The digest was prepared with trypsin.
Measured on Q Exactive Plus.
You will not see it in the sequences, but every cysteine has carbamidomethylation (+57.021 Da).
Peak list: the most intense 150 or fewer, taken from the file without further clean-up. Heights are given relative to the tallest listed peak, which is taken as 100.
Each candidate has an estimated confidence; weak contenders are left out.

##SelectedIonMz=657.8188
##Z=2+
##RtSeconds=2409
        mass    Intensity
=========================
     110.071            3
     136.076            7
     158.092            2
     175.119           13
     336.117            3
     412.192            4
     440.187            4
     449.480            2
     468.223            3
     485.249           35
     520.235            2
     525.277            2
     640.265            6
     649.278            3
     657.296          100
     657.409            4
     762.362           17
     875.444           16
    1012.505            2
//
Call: GASSHILEESER (prob. 99%)
Molecular formula: C53H87N17O22
Theoretical neutral mass: 1313.6212 Da
Precursor mass error: +1.4 ppm
Intensity explained: 29%
Backbone bonds with an ion: 6 of 11
Protein match: CCT-beta (PBANKA_0405200, A0A509AFC2)
Organism: Plasmodium berghei
Precursor neutral mass: 1313.623 Da
Residues whose order the peaks leave open: G1-S4, E9-E11
Peak labels: 175.12 [y1 +R] | 520.24 [y4 +ESE] | 649.28 [y5 +E] | 762.36 [y6 +L] | 875.44 [y7 +I] | 1012.51 [y8 +H] | 440.19 [b5] | 158.09 [y1-NH3] | 412.19 [a5] | 110.07 [imm H]